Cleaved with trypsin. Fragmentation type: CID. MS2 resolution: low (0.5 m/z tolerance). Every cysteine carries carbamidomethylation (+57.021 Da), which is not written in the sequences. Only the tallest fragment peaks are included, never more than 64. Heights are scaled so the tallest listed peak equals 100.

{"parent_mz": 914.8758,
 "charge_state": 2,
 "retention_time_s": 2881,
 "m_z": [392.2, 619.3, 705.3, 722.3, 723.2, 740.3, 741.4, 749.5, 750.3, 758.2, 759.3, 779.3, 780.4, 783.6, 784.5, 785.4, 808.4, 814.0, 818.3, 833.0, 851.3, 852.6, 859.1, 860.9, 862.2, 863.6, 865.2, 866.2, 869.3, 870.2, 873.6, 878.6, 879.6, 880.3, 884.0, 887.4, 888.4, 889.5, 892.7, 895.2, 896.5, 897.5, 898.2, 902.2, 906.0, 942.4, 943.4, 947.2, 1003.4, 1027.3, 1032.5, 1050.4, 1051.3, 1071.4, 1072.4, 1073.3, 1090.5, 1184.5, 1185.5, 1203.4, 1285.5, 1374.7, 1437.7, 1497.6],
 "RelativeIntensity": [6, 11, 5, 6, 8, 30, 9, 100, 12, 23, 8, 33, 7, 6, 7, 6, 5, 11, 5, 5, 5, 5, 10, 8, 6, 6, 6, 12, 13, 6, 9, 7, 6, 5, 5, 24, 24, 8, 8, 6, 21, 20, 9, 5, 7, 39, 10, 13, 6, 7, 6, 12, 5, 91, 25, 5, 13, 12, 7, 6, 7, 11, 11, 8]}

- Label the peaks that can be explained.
  749.5: y12^2
1071.4: y8
942.4: y7
779.3: y6
740.3: b7-H2O
1072.4: y8 M+1
887.4: b8
758.2: b7
869.3: b8-H2O
1184.5: y9
1050.4: b9
619.3: y5
1437.7: b12
814.0: y13^2
943.4: y7 M+1
741.4: b7-H2O M+1
759.3: b7 M+1
1497.6: y12
1285.5: y10
906.0: p-H2O^2
1185.5: y9 M+1
780.4: y6 M+1
870.2: b8-H2O M+1
392.2: y3
1032.5: b9-H2O
1051.3: b9 M+1

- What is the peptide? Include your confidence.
  SDEPDTIEYCNLGCR, 0.99

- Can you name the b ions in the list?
  b7, b8, b9 and b12.

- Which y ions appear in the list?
  y3, y5, y6, y7, y8, y9, y10, y12 and y13.